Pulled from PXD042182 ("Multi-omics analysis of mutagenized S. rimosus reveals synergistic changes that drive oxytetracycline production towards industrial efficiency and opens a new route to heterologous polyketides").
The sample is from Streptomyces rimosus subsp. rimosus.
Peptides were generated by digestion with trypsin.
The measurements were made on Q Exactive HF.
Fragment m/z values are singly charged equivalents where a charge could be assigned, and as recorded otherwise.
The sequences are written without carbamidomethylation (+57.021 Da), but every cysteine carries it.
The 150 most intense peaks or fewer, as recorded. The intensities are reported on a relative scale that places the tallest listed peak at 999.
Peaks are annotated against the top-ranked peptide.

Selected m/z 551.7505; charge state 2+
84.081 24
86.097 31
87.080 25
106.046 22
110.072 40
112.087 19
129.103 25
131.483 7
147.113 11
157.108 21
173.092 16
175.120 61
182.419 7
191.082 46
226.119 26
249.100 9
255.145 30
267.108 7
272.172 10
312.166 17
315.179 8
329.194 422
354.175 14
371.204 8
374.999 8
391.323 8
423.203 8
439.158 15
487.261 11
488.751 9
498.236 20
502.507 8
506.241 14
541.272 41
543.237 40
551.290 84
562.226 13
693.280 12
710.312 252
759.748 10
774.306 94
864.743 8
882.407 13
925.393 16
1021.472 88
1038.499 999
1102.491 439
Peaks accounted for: 112.087: immonium R-NH3, 157.108: y1-H2O, 175.120: y1, 255.145: y2-NH3, 272.172: y2, 312.166: y3-NH3, 329.194: y3, 541.272: y5, 543.237: parent-NH3 2+, 562.226: b4, 710.312: b6-CH4SO, 774.306: b6, 1102.491: parent
Putative peptide: RM[Oxidation]EEPDGPR
Estimated probability: 0.90
Elemental formula: C43H71N15O17S
Monoisotopic mass: 1101.4873 Da
From protein: Proteasome subunit beta (prcB, A0ABY3ZBB1)
Location: 246-254